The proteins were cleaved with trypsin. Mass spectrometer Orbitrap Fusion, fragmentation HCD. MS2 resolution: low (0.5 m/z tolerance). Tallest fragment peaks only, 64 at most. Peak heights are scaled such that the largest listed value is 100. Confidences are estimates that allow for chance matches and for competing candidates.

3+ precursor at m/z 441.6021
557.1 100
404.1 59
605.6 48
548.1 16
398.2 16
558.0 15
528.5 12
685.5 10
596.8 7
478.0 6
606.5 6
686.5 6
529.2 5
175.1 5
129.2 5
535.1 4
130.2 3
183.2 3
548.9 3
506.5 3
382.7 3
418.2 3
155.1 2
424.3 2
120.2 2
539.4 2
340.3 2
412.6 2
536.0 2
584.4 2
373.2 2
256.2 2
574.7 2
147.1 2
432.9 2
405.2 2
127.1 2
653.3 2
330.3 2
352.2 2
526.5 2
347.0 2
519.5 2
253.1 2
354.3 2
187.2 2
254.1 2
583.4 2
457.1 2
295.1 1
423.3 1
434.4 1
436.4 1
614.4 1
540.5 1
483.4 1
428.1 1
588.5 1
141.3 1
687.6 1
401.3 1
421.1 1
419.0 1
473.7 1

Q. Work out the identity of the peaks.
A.
y1 +R: 175.1
y4 +ATA: 418.2
y7 +PGI: 685.5
y9²⁺ +LR: 478.0
y10²⁺ +T: 528.5
y11²⁺ +G: 557.1
y12²⁺ +P: 605.6
y12³⁺: 404.1
b11²⁺: 539.4
a2: 183.2
y11-H2O²⁺ or y11-NH3²⁺: 548.1

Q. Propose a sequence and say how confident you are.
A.
1) LPGTLRPGIATAR - 99%

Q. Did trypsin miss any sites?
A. Zero missed sites.

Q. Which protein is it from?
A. Bifunctional purine biosynthesis protein PurH (purH, A0AAX3W8S3), residues 234 to 246.

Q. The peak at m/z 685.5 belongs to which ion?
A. m/z 685.5 is due to y7, that is, the last 7 residues (PGIATAR), charge 1+.